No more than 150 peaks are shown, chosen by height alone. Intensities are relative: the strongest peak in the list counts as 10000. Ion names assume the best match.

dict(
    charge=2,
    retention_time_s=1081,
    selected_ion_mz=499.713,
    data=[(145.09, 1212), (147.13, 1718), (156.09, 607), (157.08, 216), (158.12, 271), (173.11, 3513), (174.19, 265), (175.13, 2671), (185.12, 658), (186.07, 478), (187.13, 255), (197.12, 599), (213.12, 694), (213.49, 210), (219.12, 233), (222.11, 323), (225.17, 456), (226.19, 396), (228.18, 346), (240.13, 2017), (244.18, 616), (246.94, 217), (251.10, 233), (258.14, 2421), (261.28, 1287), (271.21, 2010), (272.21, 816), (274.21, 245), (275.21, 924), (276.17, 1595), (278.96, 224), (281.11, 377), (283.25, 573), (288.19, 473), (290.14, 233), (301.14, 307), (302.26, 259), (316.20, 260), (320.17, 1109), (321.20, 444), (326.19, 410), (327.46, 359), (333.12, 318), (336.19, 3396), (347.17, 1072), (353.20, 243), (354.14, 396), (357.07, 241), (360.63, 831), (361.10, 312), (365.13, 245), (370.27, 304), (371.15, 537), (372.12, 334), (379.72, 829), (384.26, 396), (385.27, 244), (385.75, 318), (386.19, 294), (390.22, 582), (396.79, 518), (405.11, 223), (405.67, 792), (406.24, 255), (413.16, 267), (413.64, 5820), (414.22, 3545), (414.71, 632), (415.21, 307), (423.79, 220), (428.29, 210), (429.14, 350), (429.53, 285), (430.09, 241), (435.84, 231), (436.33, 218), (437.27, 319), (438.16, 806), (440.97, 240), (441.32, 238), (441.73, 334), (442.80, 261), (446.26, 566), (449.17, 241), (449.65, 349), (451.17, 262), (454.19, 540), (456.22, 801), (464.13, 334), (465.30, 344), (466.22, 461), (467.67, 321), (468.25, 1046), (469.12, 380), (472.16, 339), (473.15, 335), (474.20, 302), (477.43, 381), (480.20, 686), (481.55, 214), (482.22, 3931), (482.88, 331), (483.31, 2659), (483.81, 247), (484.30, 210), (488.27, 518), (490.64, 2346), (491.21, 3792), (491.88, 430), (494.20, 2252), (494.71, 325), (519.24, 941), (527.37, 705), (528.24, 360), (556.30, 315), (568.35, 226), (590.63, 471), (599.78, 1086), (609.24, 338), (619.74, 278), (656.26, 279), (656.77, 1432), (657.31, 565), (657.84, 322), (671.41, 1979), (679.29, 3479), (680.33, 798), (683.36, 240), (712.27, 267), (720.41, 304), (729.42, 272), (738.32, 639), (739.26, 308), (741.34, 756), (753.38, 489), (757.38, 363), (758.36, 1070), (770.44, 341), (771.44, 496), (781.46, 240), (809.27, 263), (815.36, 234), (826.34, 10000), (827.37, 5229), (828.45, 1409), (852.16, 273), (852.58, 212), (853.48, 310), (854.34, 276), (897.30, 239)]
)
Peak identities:
147.13 y1 +K
261.28 y2 +N
390.22 y3 +E
519.24 y4 +E
679.29 y5 +C[Carbamidomethyl]
826.34 y6 +F
413.64 y6^2
173.11 b2 +TA
320.17 b3 +F
480.20 b4 +C[Carbamidomethyl]
609.24 b5 +E
738.32 b6 +E
145.09 a2
491.21 parent-H2O^2
680.33 y5 13C
739.26 b6 13C
827.37 y6 13C
Plausible peptides:
- TAFC[Carbamidomethyl]EENK - 99%
Mods: carbamidomethylation on C4
Theoretical neutral mass: 997.4175 Da
Explained intensity: 34%
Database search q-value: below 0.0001
Source protein: Obg-like ATPase 1 (AB1Y20_012637, A0AB34IKV2)
Location: 282-289

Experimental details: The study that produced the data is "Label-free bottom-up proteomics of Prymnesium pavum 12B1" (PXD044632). The sample is from Prymnesium parvum. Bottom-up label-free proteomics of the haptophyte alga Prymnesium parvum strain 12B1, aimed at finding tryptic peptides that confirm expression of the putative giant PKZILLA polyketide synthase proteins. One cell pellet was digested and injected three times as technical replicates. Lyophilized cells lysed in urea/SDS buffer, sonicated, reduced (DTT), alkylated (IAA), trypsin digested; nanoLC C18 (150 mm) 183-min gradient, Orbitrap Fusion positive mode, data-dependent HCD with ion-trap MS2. Experimental condition: strain: 12B1; material: lyophilized cell pellet; extract: tryptic peptides (urea/SDS lysate). Proteins were cut into peptides with trypsin. Instrument: Orbitrap Fusion, CID. Low-resolution MS/MS; allow 0.5 m/z on fragment masses.